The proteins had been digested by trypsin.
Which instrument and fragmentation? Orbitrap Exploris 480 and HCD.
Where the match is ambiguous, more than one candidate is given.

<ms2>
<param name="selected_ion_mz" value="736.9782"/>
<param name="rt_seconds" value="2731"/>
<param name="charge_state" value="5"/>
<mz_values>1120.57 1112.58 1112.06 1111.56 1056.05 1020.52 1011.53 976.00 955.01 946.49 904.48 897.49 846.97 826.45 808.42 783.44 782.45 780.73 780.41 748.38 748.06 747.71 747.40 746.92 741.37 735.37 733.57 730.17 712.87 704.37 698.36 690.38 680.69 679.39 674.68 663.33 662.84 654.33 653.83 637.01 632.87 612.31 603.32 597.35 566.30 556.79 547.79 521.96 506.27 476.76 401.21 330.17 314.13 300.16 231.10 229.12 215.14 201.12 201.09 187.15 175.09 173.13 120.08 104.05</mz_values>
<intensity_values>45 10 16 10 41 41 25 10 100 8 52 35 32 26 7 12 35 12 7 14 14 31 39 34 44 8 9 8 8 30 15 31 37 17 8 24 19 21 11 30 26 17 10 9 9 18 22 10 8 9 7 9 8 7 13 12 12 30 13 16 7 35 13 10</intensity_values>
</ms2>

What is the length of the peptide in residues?
The peptide has 33 residues.

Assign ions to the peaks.
y8^2 at 476.76; y10^2 +LK at 597.35; y11^2 +A at 632.87; y12^2 +D at 690.38; y13^2 +L at 746.92; y14^2 +A at 782.45; y14^3 at 521.96; y15^2 +E at 846.97; y16^2 +D at 904.48; y16^3 at 603.32; y17^2 +T at 955.01; y17^3 at 637.01; y18^2 +M at 1020.52; y18^3 at 680.69; y19^2 +A at 1056.05; y19^3 at 704.37; y20^2 +E at 1120.57; y21^3 +V at 780.41; b2 +TI at 215.14; b5 +VHD at 566.30; b6 +L at 679.39; b7 +F at 826.45; b8 +A at 897.49; b9 +N at 1011.53; b9^2 at 506.27; b10 +T at 1112.58; b10^2 at 556.79; y17-NH3^2 at 946.49; y20-H2O^2 at 1111.56; y20-NH3^2 at 1112.06; b10-H2O^2 at 547.79; b11-H2O^2 at 612.31; b12-H2O^2 at 662.84; b12-NH3^2 at 663.33; b13-NH3^2 at 712.87; a2 at 187.15; parent-NH3^5 at 733.57; internal-TV-CO at 173.13; internal-EA at 201.09; internal-TV at 201.12; internal-DL at 229.12; internal-TE at 231.10; internal-VEA at 300.16; internal-ETV at 330.17; internal-TVEA at 401.21; imm. M at 104.05; imm. F at 120.08

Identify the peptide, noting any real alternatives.
TIVHDLFANTETVEAMTDEALDALKHGEVQRAR
Assignment confidence: confident

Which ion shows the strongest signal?
Ion y17^2 is the peak at m/z 955.01: the last 17 residues (TDEALDALKHGEVQRAR), charge 2+.

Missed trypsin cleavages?
Yes; the enzyme missed 2, after K25 and R31.

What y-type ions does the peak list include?
y8, y10, y11, y12, y13, y14, y15, y16, y17, y18, y19, y20 and y21.